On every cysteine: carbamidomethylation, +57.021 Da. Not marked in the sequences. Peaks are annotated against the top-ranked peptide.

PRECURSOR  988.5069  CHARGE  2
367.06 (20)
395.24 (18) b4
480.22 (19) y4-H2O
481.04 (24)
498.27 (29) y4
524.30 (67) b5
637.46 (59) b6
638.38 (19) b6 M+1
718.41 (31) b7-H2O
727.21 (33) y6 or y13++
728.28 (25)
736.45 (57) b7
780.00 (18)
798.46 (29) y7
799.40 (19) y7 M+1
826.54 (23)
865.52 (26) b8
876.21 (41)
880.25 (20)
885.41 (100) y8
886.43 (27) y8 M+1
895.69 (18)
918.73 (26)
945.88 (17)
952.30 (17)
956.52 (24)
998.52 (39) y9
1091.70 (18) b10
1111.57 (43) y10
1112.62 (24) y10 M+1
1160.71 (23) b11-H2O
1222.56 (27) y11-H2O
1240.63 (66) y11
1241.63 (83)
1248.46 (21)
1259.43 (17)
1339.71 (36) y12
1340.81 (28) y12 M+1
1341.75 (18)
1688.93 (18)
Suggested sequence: (-17.03)-QIGLELVEILSANDHDAR (99%)
Modifications: cyclisation to pyroglutamate on the N-terminus
Formula: C85H138N24O30
Mass error: -0.9 ppm
Explained intensity: 66%
Bonds covered: 9 of 17
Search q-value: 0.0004
Neutral mass: 1974.999 Da
Order not fixed by the main ion series: Q1-L4, A12-D14, H15-R18

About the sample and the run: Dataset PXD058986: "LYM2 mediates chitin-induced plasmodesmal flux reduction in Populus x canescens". The sample comes from Populus tremula x Populus alba. Sample details: strain: INRA 717-1B4; material: leaf; extract: chitin bead affinity pull-down, SDS-PAGE gel slice in-gel tryptic digest. Digested with trypsin. Instrument of acquisition: LTQ Orbitrap Velos. Fragment tolerance: 0.5 m/z.